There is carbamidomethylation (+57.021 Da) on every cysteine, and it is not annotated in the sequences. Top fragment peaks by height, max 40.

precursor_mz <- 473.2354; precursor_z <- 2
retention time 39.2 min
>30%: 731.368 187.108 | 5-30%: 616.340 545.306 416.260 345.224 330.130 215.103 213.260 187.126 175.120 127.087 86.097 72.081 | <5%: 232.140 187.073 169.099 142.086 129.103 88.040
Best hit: DVDAEALGR (very high)
Elemental formula: C38H64N12O16 | Monoisotopic mass: 944.4563 Da | Error: -0.1 ppm | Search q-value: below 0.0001 | Neutral mass: 944.456 Da | Stretches of unproven order: D1-V2
Peak assignments:
- 72.08: Imm-V
- 86.10: Imm-L/I
- 88.04: a(1)
- 175.12: y(1)
- 187.07: internal-DA
- 187.11: a(2)
- 215.10: b(2)
- 232.14: y(2)
- 330.13: b(3)
- 345.22: y(3)
- 416.26: y(4)
- 545.31: y(5)
- 616.34: y(6)
- 731.37: y(7)

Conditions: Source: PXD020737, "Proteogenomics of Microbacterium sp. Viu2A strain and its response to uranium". This one is from Microbacterium sp. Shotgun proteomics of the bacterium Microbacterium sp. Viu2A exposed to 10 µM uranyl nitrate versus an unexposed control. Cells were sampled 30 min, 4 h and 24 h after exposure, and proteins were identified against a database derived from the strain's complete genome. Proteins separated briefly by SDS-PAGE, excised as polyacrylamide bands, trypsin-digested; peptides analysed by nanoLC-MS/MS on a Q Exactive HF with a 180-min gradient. Recorded for this sample: strain: Viu2A. Proteins were cut into peptides with trypsin. Recorded on Q Exactive HF.